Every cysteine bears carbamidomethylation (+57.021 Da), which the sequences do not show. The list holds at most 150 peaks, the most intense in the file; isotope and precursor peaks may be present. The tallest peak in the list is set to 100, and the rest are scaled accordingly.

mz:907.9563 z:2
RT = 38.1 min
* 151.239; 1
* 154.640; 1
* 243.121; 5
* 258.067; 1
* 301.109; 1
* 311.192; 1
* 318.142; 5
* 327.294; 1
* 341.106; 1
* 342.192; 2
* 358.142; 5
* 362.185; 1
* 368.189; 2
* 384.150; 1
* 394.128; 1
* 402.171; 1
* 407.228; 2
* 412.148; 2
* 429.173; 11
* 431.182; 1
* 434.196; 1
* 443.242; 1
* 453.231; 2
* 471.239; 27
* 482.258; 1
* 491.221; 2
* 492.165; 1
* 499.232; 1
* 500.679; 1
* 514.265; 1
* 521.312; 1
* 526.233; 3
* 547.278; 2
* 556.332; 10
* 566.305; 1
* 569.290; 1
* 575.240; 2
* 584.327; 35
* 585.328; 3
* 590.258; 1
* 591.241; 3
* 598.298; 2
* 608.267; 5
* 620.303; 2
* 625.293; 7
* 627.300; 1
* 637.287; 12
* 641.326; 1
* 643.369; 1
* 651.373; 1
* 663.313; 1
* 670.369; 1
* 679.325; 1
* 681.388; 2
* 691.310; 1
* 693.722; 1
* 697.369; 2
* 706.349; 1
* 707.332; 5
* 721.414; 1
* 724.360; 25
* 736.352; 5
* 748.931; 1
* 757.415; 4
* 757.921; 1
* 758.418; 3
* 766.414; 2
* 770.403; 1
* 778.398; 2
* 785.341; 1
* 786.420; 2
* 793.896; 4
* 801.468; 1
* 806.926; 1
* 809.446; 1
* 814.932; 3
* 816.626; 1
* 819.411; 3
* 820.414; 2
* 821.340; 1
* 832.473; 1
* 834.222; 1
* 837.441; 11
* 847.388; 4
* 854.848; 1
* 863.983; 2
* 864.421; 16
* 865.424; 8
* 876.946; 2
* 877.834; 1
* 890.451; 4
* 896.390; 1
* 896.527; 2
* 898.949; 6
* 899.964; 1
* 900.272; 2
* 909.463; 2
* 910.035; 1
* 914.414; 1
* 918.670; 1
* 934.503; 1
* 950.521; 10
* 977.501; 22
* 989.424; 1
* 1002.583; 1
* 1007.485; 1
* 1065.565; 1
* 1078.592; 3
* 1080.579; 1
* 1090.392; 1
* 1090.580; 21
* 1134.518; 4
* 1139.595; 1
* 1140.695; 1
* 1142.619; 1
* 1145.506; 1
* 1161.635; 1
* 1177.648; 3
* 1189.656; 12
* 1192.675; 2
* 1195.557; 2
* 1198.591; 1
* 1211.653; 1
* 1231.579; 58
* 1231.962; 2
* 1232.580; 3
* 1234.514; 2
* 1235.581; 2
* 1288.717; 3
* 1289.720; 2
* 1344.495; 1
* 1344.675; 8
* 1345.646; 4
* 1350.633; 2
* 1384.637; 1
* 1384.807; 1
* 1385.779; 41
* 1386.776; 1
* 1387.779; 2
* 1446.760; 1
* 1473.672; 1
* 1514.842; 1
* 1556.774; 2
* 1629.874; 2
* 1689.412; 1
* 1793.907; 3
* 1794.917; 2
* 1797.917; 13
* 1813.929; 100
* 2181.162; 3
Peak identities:
| m/z | ion |
|---|---|
| 434.196 | y4 |
| 453.231 | b4-H2O |
| 471.239 | b4 |
| 547.278 | y5 |
| 556.332 | a5 |
| 584.327 | b5 |
| 585.328 | b5 isotope |
| 681.388 | b6 |
| 793.896 | y14 2+ |
| 890.451 | y8 |
| 898.949 | precursor-H2O 2+ |
| 1134.518 | y10 |
| 1139.595 | b10 |
| 1231.579 | y11 |
| 1232.580 | y11 isotope |
| 1344.675 | y12 |
| 1473.672 | y13 |
Sequence: IDLEIPEDITELDSGR
Estimated probability: 90%
Chemical formula: C77H127N19O31; Bond coverage: 9 of 15; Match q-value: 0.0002; Organism: Periconia digitata

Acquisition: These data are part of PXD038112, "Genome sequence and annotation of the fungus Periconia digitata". The sample material stems from Periconia digitata. The sample: strain: Y3 (CNCM I-4278); material: mycelium. enzyme=trypsin. MS/MS acquired on timsTOF Pro.